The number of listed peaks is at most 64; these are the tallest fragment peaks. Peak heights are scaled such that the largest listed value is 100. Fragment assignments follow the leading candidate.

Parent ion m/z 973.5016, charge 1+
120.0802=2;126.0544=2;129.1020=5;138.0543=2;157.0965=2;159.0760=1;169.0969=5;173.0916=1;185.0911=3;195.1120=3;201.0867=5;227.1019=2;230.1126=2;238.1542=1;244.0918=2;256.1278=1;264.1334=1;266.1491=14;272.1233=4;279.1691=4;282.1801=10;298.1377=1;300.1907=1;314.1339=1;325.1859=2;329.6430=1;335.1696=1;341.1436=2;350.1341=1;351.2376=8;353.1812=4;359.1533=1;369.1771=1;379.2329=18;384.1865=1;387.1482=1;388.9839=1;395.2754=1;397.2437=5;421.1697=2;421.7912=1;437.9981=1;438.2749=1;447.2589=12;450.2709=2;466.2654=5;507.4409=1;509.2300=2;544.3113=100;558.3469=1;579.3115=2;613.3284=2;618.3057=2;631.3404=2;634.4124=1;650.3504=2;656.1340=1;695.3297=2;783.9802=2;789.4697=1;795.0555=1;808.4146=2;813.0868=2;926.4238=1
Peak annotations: imm. F = 120.0802 | int. SP-CO = 157.0965 | int. AS = 159.0760 | int. PA = 169.0969 | a2 = 173.0916 | int. SP = 185.0911 | int. PP = 195.1120 | b2 = 201.0867 | int. AAS = 230.1126 | int. ASP = 256.1278 | int. PPA = 266.1491 | b3 = 272.1233 | y2 = 279.1691 | int. PAL = 282.1801 | int. ASPP = 353.1812 | int. EAAS = 359.1533 | int. PPAL = 379.2329 | y4 = 447.2589 | b6-H2O = 509.2300 | y5 = 544.3113 | y6-H2O = 613.3284 | y6 = 631.3404 | b8 = 695.3297 | b9 = 808.4146
Assignment: AEAASPPALF, probability 0.99
Mods: none
Calculated monoisotopic mass: 972.4916 Da
Mass error: +2.7 ppm
Explained intensity: 72%
Bond coverage: 7 of 9
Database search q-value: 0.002
Measured neutral mass: 972.494 Da
Order taken from the database: A1-E2, P7-A8

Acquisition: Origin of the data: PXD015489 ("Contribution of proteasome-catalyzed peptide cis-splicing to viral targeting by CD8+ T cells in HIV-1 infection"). Sample: Homo sapiens. Protease: none. Recorded on Orbitrap Fusion Lumos.